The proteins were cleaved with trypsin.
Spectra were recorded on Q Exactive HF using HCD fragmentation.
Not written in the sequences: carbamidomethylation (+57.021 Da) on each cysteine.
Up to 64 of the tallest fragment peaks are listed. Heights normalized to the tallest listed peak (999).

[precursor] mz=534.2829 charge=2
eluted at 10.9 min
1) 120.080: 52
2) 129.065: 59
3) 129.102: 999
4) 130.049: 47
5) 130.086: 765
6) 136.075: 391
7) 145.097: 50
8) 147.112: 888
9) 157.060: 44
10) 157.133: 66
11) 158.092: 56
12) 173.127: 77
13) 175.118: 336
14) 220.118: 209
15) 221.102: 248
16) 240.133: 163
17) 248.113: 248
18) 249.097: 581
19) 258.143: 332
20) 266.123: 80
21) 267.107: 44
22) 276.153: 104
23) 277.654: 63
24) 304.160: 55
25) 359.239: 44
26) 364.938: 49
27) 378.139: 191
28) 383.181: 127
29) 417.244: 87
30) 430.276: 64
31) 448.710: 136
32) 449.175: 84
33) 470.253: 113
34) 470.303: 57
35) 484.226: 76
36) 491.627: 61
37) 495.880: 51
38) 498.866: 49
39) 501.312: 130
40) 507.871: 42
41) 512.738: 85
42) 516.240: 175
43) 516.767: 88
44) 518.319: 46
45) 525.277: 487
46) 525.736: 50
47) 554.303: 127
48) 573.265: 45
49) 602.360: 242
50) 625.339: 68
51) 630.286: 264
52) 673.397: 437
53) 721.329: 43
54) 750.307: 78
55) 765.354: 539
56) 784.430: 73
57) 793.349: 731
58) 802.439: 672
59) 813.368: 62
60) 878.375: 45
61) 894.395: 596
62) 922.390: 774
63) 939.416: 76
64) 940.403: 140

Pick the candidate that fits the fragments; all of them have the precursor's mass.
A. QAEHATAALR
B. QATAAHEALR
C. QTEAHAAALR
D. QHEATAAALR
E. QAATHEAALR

D, QHEATAAALR. Tally of matched b and y ions: 5 for A, 4 for B, 5 for C, 9 for D and 4 for E.

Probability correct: 99%
Labelled peaks:
158.09	y_1-NH3
175.12	y_1
248.11	b_2-H2O
249.10	b_2-NH3
266.12	b_2
359.24	y_3
378.14	b_3-NH3
430.28	y_4
449.18	b_4-NH3
470.25	y_9++
501.31	y_5
525.28	precursor-H2O++
602.36	y_6
673.40	y_7
784.43	y_8-H2O
802.44	y_8